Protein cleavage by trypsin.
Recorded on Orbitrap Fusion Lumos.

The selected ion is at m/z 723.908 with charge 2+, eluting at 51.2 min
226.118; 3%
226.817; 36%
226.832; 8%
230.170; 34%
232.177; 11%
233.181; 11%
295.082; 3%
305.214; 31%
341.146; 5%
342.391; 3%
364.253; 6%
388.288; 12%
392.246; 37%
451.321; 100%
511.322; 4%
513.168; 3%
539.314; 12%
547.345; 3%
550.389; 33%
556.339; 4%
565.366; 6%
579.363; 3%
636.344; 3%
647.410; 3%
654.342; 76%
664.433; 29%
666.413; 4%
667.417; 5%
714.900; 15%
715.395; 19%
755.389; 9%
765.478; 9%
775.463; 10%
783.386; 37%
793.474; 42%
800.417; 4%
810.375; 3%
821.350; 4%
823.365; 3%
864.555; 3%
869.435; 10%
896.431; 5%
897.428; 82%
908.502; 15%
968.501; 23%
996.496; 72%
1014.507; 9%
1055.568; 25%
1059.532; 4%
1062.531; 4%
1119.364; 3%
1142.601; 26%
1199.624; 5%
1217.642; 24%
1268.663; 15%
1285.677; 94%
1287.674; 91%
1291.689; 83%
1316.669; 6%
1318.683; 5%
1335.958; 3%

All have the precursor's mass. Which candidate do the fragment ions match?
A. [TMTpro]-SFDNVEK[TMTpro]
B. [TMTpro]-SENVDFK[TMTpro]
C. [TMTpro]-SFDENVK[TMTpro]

Select C ([TMTpro]-SFDENVK[TMTpro]).

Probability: 99%
Fragment assignments: 305.214 = cleaved tag, 364.253 = a1, 392.246 = b1, 451.321 = y1, 511.322 = a2, 539.314 = b2, 550.389 = y2, 647.410 = y3-NH3, 654.342 = b3, 664.433 = y3, 714.900 = prec-H2O²⁺, 715.395 = prec-NH3²⁺, 755.389 = a4, 775.463 = y4-H2O, 783.386 = b4, 793.474 = y4, 869.435 = a5, 897.428 = b5, 908.502 = y5, 968.501 = a6, 996.496 = b6, 1055.568 = y6